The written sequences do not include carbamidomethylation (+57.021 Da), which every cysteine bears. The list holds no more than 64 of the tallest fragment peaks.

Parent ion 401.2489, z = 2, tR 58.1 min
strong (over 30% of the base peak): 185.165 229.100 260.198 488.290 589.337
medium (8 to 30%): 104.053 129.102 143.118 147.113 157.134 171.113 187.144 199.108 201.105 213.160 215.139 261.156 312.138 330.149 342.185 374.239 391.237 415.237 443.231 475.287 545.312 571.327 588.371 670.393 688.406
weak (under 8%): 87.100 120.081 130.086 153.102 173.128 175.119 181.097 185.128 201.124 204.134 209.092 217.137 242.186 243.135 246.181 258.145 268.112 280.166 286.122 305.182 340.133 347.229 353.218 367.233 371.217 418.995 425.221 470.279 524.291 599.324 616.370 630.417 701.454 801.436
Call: LVTPMLK (prob. 0.99)
Monoisotopic mass: 800.4830 Da; Matched intensity: 72%; Bonds covered: 6 of 6; Neutral mass: 800.483 Da; Order not shown by the fragments: none
Identified fragments: 104.053 (immonium M); 129.102 (y_1-H2O); 130.086 (y_1-NH3); 147.113 (y_1); 171.113 (int. TP-CO); 173.128 (int. VT-CO); 181.097 (int. TP-H2O); 185.165 (a_2); 199.108 (int. TP); 201.105 (int. PM-CO); 201.124 (int. VT); 213.160 (b_2); 229.100 (int. PM); 242.186 (y_2-H2O); 260.198 (y_2); 312.138 (int. TPM-H2O); 330.149 (int. TPM); 342.185 (int. PML); 391.237 (y_3); 443.231 (int. TPML); 470.279 (y_4-H2O); 488.290 (y_4); 524.291 (b_5-H2O); 571.327 (y_5-H2O); 589.337 (y_5); 670.393 (y_6-H2O); 688.406 (y_6)

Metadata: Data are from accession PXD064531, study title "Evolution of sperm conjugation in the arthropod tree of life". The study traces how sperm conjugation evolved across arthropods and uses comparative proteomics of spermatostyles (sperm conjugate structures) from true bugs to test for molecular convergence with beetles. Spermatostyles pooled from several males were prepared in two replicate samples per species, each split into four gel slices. Proteolytic enzyme: trypsin. Acquisition was done on Orbitrap Fusion Lumos.